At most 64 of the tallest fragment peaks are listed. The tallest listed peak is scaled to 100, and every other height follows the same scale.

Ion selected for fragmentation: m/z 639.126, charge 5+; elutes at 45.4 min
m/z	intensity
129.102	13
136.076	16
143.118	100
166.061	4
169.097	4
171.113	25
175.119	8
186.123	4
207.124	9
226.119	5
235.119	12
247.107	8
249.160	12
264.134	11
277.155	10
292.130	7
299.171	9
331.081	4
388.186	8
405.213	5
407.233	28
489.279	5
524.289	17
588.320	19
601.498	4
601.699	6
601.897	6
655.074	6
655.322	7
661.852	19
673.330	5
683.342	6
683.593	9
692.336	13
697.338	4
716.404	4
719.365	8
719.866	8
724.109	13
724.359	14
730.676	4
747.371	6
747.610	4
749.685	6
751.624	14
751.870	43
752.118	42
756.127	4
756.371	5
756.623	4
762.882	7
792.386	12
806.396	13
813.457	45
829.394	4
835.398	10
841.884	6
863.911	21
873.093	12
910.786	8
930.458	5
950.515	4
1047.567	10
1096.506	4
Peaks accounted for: 136.076 -> Imm-Y; 143.118 -> a2; 169.097 -> int AP; 171.113 -> b2; 175.119 -> y1; 207.124 -> int PH-CO; 226.119 -> int PQ; 235.119 -> int PH; 249.160 -> int YL-CO; 264.134 -> int QY-CO; 277.155 -> int YL; 292.130 -> int QY; 299.171 -> b3; 405.213 -> int LQY; 407.233 -> y7^2+; 489.279 -> y4; 524.289 -> y9^2+; 588.320 -> y11^2+; 661.852 -> y12^2+; 673.330 -> y18^3+; 716.404 -> y6; 719.365 -> y13^2+; 719.866 -> y13^2+ isotope; 730.676 -> y20^3+; 762.882 -> y14^2+; 792.386 -> y21^3+; 806.396 -> y15^2+; 813.457 -> y7; 835.398 -> y22^3+; 863.911 -> y16^2+; 873.093 -> y23^3+; 910.786 -> y24^3+; 950.515 -> y8; 1047.567 -> y9
Putative IDs:
1. GLQYLLEK(cam)GDYKDSSDFGAPHPQVQSVR (confidence 25%)
2. GLQYLLEKGDYK(cam)DSSDFGAPHPQVQSVR (confidence 25%)
3. GLQYLLE(cam)KGDYKDSSDFGAPHPQVQSVR (confidence 10%)
4. GLQYLLEKGD(cam)YKDSSDFGAPHPQVQSVR (confidence 10%)
5. something unlisted (confidence 30%)
Localization is not certain.
Precursor neutral mass: 3190.594 Da

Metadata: The sample under study is from Homo sapiens. Conditions of this sample: material: lens fiber cells; extract: urea-insoluble fraction; lens region: cortex. Cleavage enzyme: trypsin. Peptides were fragmented with HCD and the spectra were recorded on Q Exactive.